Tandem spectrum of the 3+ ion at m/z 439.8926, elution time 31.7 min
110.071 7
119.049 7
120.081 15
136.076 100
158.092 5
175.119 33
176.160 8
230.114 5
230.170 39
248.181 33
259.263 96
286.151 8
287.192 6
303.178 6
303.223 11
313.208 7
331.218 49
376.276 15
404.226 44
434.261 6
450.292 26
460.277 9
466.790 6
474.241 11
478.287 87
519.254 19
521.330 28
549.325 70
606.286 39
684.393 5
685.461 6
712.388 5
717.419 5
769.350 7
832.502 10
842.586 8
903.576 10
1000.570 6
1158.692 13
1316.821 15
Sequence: [TMT6plex]-TFAYSDTQR - confident
Elemental formula: C55[13C]4H89N14[15N]O19
Mass error: -0.3 ppm
Protein: Catalase X (katX, P94377)
Position in protein: 368-376
Neutral mass: 1316.656 Da
Peak annotations:
  175.12 y1
  303.18 y2
  404.23 y3
  519.25 y4
  606.29 y5
  769.35 y6
  331.22 b1
  478.29 b2
  549.33 b3
  712.39 b4
  158.09 y1-NH3
  286.15 y2-NH3
  460.28 b2-H2O
  303.22 a1
  450.29 a2
  521.33 a3
  684.39 a4
  230.11 int TQ
  120.08 immonium F
  136.08 immonium Y
  230.17 cleaved tag

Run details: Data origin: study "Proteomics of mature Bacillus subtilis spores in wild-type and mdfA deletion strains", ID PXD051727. Species of origin: Bacillus subtilis PY79. Sample details: strain: PY79; material: mature spores; extract: high pH reversed-phase peptide fraction; fraction: 3. The digestion used trypsin. Instrument = Orbitrap Fusion.